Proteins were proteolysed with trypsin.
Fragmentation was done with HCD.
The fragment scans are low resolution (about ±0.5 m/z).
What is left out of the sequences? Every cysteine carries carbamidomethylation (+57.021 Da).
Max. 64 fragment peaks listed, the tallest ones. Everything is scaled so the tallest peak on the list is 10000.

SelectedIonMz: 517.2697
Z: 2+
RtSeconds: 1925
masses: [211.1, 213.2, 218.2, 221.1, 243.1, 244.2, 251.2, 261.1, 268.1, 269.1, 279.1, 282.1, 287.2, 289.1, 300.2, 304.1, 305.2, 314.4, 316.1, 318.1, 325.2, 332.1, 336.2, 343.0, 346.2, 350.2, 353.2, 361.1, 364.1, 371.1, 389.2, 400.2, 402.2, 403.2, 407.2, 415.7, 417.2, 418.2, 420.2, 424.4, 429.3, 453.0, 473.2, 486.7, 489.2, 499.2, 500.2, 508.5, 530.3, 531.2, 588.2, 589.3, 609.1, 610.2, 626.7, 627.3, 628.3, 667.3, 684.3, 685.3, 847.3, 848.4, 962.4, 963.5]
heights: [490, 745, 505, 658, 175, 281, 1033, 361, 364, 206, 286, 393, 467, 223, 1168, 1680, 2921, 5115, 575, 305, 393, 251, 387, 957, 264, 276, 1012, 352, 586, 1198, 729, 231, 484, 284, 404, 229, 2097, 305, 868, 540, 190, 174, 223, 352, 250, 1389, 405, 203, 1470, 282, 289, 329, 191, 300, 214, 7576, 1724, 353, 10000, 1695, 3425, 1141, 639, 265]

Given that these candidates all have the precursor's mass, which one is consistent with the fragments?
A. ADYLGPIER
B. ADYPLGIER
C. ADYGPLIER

Which one? C, ADYGPLIER.

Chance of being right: 0.99
Marked peaks: y2 = 304.1, y3 = 417.2, y4 = 530.3, y5 = 627.3, y5(2+) = 314.4, y6 = 684.3, y6(2+) = 343.0, y7 = 847.3, y8 = 962.4, b3 = 350.2, b4 = 407.2, y3-17 = 400.2, y5-18(2+) = 305.2, y6-17 = 667.3, b3-18 = 332.1, b4-18 = 389.2, a6 = 589.3, y3 M+1 = 418.2, y4 M+1 = 531.2, y5 M+1 = 628.3, y6 M+1 = 685.3, y7 M+1 = 848.4, y8 M+1 = 963.5